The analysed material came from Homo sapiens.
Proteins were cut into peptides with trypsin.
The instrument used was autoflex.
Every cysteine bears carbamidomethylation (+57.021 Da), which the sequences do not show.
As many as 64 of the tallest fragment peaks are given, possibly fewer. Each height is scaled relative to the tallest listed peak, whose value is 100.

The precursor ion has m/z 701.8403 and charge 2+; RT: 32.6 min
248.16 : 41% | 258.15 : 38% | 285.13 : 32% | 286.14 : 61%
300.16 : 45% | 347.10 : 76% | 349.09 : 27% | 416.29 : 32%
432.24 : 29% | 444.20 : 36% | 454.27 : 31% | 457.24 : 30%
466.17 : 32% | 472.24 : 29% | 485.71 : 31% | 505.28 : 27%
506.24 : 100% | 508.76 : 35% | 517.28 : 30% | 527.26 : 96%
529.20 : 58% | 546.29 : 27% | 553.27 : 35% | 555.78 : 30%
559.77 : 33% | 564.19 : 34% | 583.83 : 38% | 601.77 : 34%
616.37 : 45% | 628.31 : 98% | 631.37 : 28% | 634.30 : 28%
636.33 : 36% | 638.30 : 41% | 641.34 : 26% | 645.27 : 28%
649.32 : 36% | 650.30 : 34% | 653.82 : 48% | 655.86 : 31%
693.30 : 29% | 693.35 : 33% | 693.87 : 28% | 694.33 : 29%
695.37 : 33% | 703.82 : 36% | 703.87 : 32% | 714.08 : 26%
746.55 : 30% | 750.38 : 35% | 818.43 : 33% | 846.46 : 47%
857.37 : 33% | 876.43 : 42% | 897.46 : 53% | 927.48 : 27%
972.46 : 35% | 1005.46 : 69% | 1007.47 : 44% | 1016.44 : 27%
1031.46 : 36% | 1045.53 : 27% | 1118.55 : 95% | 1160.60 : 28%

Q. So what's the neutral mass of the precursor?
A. Using (m/z − 1.00728) × 2, the mass is 1401.666 Da.

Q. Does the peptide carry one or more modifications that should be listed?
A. No, none.

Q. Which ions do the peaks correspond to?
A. y4+ 506.24 | y10++ 628.31 | b4+ 527.26 | y9+ 1118.55 | y8+ 1005.46 | b7+ 897.46 | y7+ 876.43 | y2+ 248.16 | b6-H2O+ 750.38 | y9++ 559.77 | p-NH3++ 693.35 | b2+ 285.13

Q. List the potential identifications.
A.
* FHLEIQEEETK: 99%

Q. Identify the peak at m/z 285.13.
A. The ion b2+ gives the peak at m/z 285.13; it corresponds to the first 2 residues (FH), charge 1+.

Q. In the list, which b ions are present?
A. b2, b4 and b7.

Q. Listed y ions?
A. y2, y4, y7, y8, y9 and y10.